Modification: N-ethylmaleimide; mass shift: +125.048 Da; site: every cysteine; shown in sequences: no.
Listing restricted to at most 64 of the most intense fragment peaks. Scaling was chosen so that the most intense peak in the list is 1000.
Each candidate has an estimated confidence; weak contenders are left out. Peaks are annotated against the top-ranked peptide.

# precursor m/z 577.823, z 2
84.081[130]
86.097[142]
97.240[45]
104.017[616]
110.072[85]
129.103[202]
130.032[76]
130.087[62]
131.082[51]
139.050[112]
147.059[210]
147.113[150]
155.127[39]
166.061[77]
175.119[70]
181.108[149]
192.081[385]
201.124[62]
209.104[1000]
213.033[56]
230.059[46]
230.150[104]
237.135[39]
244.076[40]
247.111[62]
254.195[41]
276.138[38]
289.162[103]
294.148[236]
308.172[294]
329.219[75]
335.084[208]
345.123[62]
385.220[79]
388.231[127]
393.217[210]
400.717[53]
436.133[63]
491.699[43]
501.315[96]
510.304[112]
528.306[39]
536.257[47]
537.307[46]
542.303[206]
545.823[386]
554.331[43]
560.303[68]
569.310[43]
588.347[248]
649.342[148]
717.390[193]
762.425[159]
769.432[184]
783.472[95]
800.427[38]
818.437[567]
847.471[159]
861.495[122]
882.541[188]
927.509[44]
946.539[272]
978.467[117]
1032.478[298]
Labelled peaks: y_1 147.113, y_2 294.148, y_3 393.217, y_7 847.471, y_8 946.539, y_9^2 542.303, b_2 209.104, b_3 308.172, b_5 536.257, b_6 649.342, b_7 762.425, b_8 861.495, y_1-H2O 129.103, y_1-NH3 130.087, y_2-CH4SO 230.150, y_2-H2O 276.138, y_3-CH4SO 329.219, y_7-CH4SO 783.472, y_8-CH4SO 882.541, y_9-CH4SO^2 510.304, a_2 181.108, p-CH4SO^2 545.823, p-NH3^2 569.310, K-NH3 immonium 84.081, L/I immonium 86.097, H immonium 110.072
Best match: AHVNNLIVM[+15.9949]K (confidence 0.99)
Share of listed intensity explained: 50%; Organism: Drosophila melanogaster; Order not shown by the fragments: none

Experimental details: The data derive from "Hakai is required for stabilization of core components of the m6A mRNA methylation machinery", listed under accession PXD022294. Species of origin: Drosophila melanogaster. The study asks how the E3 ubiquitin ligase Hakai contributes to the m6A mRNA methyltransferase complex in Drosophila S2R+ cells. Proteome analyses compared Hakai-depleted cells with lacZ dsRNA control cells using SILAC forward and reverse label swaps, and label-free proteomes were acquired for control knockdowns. Sample conditions: strain: S2R+; material: cells; silac mix: Hakai knockdown (heavy) vs lacZ control knockdown (light), forward. Cleaved with trypsin. Fragmentation was carried out by HCD, with Q Exactive Plus as the instrument.